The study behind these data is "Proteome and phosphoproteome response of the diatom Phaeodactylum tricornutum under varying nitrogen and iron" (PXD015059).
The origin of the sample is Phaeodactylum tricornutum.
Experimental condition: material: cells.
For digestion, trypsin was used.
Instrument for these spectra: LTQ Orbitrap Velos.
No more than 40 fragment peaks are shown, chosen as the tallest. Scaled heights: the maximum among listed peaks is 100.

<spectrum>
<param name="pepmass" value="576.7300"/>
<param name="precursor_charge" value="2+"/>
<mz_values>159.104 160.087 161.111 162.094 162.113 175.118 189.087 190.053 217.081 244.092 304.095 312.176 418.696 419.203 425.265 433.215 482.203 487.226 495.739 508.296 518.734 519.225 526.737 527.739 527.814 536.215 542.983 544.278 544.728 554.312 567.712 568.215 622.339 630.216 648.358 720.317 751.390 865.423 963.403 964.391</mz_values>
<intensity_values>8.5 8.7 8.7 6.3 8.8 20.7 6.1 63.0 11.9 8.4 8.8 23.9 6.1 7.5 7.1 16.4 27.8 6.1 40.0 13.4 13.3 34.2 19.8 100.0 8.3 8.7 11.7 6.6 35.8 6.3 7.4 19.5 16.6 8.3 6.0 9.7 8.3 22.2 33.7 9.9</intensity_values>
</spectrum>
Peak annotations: y1+ (175.118); y2+ (312.176); y3+ (425.265); y5+ (720.317); y7+ (963.403); y7++ (482.203); b1+ (190.053); b2+ (304.095); y4-H3PO4+ (508.296); y5-H3PO4+ (622.339); y6-H3PO4+ (751.390); y7-H3PO4+ (865.423); y7-H3PO4++ (433.215); b5-H3PO4+ (630.216); p-H3PO4++ (527.739); p-CH4SO++ (544.728); p-NH3++ (568.215); int NE (244.092)
What it could be:
1) [+42.0106]-M[+15.9949]NENT[+79.9663]LHR (very high, 99%)
Formula: C42H70N15O19PS | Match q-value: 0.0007 | Source protein: Cytochrome b561 domain-containing protein (PTTT1_LOCUS26569, A0A8J9T782) | Species: Phaeodactylum tricornutum | Neutral mass: 1151.445 Da